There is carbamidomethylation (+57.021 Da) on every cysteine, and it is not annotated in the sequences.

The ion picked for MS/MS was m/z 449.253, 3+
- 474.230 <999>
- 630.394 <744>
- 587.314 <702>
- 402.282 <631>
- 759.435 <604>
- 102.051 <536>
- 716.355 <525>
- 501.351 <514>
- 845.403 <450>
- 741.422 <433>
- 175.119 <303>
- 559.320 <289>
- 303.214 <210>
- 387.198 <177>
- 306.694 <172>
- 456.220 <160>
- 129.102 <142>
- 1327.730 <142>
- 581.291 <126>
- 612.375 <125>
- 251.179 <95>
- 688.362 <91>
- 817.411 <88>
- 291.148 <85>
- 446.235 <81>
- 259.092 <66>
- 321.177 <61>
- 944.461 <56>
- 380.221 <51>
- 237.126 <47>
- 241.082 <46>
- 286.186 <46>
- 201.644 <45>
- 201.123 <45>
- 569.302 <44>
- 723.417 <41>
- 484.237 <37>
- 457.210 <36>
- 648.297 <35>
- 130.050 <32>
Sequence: RTESIEEVVKR - almost certain
Calculated mass: 1344.7361 Da
Intensity explained: 83%
Cleavages seen: 8 of 10
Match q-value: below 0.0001
Species: Sordaria macrospora
Observed mass: 1344.737 Da
Order not shown by the fragments: R1-E3
Fragment matches:
474.23,b4
630.39,y5
587.31,b5
402.28,y3
759.44,y6
716.36,b6
501.35,y4
845.40,b7
741.42,y6-H2O
175.12,y1
559.32,a5
303.21,y2
387.20,b3
306.69,y5-H2O++
456.22,b4-H2O
251.18,y4++
688.36,a6
446.24,a4
259.09,EE internal
944.46,b8
380.22,y6++
241.08,EE-H2O internal
286.19,y2-NH3
201.64,y3++
201.12,SI internal
569.30,b5-H2O

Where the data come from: Sample species: Sordaria macrospora. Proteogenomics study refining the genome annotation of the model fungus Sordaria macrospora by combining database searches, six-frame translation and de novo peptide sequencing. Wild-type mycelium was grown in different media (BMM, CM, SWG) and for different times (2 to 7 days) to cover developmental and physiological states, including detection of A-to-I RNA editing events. Sample conditions: strain: R19027 (wild type); genotype: wild type; genome: PRJNA391581; material: mycelium; time: 7 days; medium: BMM liquid medium; method: trypsin digestion, pH 8. Enzyme used for proteolysis: trypsin.